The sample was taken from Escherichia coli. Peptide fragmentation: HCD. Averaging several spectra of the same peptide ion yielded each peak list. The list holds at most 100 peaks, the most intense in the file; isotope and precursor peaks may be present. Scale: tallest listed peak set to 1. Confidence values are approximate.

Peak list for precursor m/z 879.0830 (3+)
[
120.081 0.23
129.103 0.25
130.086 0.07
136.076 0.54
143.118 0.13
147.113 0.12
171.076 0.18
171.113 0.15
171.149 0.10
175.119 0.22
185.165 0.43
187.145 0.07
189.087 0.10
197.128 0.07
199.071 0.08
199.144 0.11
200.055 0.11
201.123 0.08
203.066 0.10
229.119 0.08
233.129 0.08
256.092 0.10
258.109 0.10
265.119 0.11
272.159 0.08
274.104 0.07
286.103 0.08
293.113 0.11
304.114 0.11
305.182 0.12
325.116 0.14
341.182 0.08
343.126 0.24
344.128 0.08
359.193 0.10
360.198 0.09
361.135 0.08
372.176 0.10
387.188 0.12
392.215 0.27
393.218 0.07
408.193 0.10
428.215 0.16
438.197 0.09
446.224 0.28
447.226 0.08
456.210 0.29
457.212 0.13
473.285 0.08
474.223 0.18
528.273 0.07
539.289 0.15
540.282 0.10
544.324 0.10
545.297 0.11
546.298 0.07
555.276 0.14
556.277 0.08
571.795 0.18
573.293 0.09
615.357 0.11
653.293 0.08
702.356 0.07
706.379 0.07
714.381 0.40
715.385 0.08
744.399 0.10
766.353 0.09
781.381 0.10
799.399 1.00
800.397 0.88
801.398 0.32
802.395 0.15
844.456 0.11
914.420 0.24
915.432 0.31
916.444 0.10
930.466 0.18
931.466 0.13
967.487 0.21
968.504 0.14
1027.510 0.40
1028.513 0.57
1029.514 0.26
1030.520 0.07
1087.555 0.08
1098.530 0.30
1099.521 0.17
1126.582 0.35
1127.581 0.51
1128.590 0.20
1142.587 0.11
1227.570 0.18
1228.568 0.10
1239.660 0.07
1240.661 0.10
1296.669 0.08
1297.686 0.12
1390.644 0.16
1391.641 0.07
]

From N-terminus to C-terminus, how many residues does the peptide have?
23 residues in total.

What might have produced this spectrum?
DGM(+15.99)EEYIRNNTGLVIDPYFSGTK
Assignment confidence: 99%
Next best: none

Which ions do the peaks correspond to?
imm(F) 120.081 | y_1-H2O 129.103 | y_1-NH3 130.086 | imm(Y) 136.076 | y_1 147.113 | b_3-CH4SO 256.092 | int TGL 272.159 | y_3 305.182 | y_4 392.215 | y_4 isotope 393.218 | int PYF 408.193 | y_5 539.289 | y_10-NH3++ 555.276 | int PYFSGT 653.293 | y_6 702.356 | y_7-H2O 781.381 | y_7 799.399 | y_7 isotope 800.397 | y_7 2nd isotope 801.398 | y_7 3rd isotope 802.395 | y_8 914.420 | y_9 1027.510 | y_10 1126.582 | y_11 1239.660 | y_11 isotope 1240.661 | y_12 1296.669

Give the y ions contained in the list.
y1, y3, y4, y5, y6, y7, y8, y9, y10, y11 and y12.

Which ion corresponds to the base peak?
Peak at m/z 799.399, assigned y_7: the last 7 residues (PYFSGTK), charge 1+.

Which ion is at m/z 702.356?
Ion: y_6. m/z: 702.356. Corresponds to the last 6 residues (YFSGTK), charge 1+.